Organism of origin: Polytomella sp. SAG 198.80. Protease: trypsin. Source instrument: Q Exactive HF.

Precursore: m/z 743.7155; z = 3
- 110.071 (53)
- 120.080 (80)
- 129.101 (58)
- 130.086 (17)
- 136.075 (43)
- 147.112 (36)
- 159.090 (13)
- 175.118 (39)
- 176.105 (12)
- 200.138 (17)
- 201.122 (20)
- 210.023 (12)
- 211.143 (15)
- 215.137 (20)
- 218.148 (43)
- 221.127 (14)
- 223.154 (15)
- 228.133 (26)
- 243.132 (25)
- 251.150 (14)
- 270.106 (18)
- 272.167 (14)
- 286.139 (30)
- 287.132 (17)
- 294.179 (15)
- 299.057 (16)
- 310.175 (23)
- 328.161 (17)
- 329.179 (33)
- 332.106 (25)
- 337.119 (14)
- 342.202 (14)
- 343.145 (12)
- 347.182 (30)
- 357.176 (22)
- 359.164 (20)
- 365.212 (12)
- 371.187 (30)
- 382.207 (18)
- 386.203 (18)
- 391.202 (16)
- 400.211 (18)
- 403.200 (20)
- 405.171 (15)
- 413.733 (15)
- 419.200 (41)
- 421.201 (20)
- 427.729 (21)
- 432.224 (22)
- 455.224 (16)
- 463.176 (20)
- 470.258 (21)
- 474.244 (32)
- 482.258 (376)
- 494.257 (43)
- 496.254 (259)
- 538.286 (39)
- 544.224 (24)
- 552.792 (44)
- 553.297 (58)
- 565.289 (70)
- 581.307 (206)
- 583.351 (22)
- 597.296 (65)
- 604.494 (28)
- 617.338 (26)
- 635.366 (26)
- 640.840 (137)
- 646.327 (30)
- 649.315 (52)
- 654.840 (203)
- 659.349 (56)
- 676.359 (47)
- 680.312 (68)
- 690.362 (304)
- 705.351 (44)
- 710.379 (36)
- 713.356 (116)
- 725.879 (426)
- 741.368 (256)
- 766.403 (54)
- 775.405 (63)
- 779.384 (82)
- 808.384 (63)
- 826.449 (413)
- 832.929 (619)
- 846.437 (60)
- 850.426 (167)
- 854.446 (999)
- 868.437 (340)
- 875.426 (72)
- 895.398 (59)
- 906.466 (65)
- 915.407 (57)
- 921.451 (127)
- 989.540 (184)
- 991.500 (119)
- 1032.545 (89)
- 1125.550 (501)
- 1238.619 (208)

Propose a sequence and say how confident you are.
FDRPPQLHLGFAAVDAFEAK
Certainty: 99%
Competing matches: none found

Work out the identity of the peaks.
immonium H 110.071, immonium F 120.080, y1-H2O 129.101, y1-NH3 130.086, y1 147.112, y2-H2O 200.138, y2-NH3 201.122, y2 218.148, int(LH-CO) 223.154, int(LH) 251.150, int(AVD) 286.139, y3-H2O 329.179, int(AAVD) 357.176, b6²⁺ 371.187, a3 391.202, b3 419.200, b7²⁺ 427.729, int(DAFE) 463.176, y4 494.257, b8²⁺ 496.254, b9²⁺ 552.792, b9²⁺+i 553.297, y5 565.289, b10²⁺ 581.307, b11-NH3²⁺ 646.327, b11²⁺ 654.840, y6 680.312, b12²⁺ 690.362, b13²⁺ 725.879, b6 741.368, b14-H2O²⁺ 766.403, b14²⁺ 775.405, y7 779.384, a7 826.449, b15²⁺ 832.929, y8 850.426, b7 854.446, b16²⁺ 868.437, y9 921.451, b8 991.500, y19-H2O²⁺ 1032.545, y11 1125.550, y12 1238.619